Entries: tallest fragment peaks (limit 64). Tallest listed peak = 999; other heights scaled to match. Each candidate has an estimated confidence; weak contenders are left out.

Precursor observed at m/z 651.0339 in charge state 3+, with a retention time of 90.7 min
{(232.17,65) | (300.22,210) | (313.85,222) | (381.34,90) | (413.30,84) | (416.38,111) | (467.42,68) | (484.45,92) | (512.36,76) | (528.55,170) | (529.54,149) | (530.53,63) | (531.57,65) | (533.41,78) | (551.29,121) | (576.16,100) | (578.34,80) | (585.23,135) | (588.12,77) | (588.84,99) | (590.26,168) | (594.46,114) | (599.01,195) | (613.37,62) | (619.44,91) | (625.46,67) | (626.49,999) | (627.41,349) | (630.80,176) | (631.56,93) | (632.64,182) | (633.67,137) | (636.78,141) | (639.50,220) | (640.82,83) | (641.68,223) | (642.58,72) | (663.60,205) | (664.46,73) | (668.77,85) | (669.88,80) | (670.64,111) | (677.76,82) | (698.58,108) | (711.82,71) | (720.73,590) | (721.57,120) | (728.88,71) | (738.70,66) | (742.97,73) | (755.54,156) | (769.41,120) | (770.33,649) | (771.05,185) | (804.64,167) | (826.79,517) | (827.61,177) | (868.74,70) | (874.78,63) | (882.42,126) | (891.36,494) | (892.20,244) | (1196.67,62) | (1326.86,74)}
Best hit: unknown

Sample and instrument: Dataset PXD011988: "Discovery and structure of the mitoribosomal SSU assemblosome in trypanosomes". Species: Trypanosoma brucei brucei TREU927. Experimental condition: strain: TREU927; material: affinity-purified mitoribosomal small subunit assembly intermediate. enzyme=trypsin. Spectra from LTQ Orbitrap Elite. Fragment masses are of low resolution, good to about 0.5 m/z.